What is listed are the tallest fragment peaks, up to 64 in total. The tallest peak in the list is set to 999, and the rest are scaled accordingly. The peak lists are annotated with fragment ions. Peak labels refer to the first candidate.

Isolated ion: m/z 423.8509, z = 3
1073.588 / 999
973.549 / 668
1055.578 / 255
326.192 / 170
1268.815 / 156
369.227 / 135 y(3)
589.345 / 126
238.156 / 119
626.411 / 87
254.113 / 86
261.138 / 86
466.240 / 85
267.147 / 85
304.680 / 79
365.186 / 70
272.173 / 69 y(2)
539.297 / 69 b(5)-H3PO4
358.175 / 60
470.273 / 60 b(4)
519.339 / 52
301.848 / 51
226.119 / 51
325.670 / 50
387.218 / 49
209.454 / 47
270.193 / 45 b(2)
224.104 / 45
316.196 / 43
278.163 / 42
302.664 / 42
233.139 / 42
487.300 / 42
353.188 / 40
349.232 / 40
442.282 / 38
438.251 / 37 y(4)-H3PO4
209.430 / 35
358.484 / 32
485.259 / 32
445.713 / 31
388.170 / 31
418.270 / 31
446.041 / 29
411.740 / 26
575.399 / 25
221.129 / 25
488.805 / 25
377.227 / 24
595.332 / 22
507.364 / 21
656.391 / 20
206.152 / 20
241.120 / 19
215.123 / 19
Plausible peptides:
1) LRAES[Phospho]PS[Phospho]PPR (highly likely, 90%)
Elemental formula: C47H82N16O21P2
Calculated mass: 1268.5316 Da
Mass error: -0.5 ppm
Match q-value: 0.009
Observed mass: 1268.531 Da
Order taken from the database: L1-R2, A3-E4, S5-S7, P9-R10

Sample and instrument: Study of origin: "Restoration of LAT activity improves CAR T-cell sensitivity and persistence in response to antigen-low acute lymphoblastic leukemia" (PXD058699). Species of origin: Homo sapiens. Cleaved with trypsin. Acquisition was done on Q Exactive HF-X. The software merged each recognised isotope cluster into one peak at charge 1.